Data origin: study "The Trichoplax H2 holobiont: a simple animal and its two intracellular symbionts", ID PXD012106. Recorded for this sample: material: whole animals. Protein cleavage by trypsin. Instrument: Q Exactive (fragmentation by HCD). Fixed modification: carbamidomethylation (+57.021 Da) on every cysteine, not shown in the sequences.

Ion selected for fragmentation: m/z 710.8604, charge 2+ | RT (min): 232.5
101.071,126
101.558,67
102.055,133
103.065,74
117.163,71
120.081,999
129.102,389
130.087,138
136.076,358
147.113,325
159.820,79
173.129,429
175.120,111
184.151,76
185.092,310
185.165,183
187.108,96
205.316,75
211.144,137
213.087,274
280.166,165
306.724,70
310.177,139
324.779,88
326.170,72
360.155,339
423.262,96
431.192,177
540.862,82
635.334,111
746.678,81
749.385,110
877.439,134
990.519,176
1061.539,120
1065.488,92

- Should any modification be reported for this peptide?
  No.

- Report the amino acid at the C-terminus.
  K, that is, lysine.

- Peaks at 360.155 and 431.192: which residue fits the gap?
  The peaks are 71.037 apart, matching alanine (A) with residue mass 71.037.

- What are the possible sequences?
  DPFALQNPDIYK
Chance of being right: 0.99

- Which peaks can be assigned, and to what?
  * 120.081 = immonium F
* 129.102 = y1-H2O
* 136.076 = immonium Y
* 360.155 = b3
* 147.113 = y1
* 185.092 = a2
* 213.087 = b2
* 431.192 = b4
* 990.519 = y8
* 310.177 = y2
* 130.087 = y1-NH3
* 877.439 = y7
* 101.071 = immonium Q
* 635.334 = y5
* 749.385 = y6
* 423.262 = y3
* 326.170 = int(PDI)

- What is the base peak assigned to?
  m/z 120.081 is labelled immonium F, which refers to the immonium ion of phenylalanine.

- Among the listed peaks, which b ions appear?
  b2, b3 and b4.